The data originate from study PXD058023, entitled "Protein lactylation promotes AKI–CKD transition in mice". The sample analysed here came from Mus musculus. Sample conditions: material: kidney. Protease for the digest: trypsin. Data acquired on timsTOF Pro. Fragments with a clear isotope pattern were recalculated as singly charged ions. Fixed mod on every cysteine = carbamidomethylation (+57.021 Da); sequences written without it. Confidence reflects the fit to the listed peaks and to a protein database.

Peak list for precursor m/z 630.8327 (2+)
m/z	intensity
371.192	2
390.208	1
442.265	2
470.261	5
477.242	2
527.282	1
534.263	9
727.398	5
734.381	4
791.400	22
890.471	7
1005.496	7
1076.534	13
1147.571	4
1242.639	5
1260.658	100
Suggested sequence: LAADVGK[Lactyl]GSSQR
Conf.: fairly high
Runners-up: nothing close
Modifications: lactylation on K7
Chemical formula: C51H89N17O20
Calculated monoisotopic mass: 1259.6470 Da
Precursor mass error: +3.1 ppm
Explained intensity: 97%
Backbone bonds with an ion: 9 of 11
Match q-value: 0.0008
Organism: Mus musculus
Peak assignments: y3 = 390.21, y4 = 477.24, y5 = 534.26, y6 = 734.38, y7 = 791.40, y8 = 890.47, y9 = 1005.50, y10 = 1076.53, y11 = 1147.57, b4 = 371.19, b5 = 470.26, b6 = 527.28, b7 = 727.40, a5 = 442.27, p = 1260.66